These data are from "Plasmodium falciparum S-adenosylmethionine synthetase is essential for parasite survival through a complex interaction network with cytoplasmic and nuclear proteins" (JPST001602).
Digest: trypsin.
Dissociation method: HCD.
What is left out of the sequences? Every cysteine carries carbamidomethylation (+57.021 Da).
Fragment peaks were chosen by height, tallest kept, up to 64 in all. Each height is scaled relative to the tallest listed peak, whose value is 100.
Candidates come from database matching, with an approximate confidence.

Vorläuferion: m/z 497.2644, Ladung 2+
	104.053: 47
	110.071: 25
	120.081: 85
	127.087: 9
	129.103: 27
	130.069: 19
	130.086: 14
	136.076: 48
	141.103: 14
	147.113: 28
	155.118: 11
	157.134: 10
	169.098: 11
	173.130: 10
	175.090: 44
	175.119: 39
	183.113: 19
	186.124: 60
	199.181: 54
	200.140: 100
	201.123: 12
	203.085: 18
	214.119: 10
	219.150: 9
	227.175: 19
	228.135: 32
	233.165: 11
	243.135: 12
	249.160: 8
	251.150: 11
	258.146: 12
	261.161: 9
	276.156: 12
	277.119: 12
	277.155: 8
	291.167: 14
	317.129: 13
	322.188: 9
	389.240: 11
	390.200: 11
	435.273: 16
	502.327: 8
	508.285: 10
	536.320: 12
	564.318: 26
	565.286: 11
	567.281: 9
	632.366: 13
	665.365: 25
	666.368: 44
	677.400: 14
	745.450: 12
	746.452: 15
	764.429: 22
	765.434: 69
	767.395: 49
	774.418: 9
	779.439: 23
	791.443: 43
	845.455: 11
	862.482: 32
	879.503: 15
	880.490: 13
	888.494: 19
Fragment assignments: 175.12: y1, 322.19: y2, 435.27: y3, 564.32: y4, 677.40: y5, 791.44: y6, 862.48: y7, 203.09: b2, 317.13: b3, 774.42: y6-NH3, 845.46: y7-NH3, 175.09: a2, 104.05: M immonium, 120.08: F immonium
Proposed peptides: {"MANLEIFR": 0.99}
Chemical formula: C44H72N12O12S; Theoretical neutral mass: 992.5113 Da; Intensity explained: 28%; Bond coverage: 7 of 7; Precursor neutral mass: 992.514 Da; Order taken from the database: none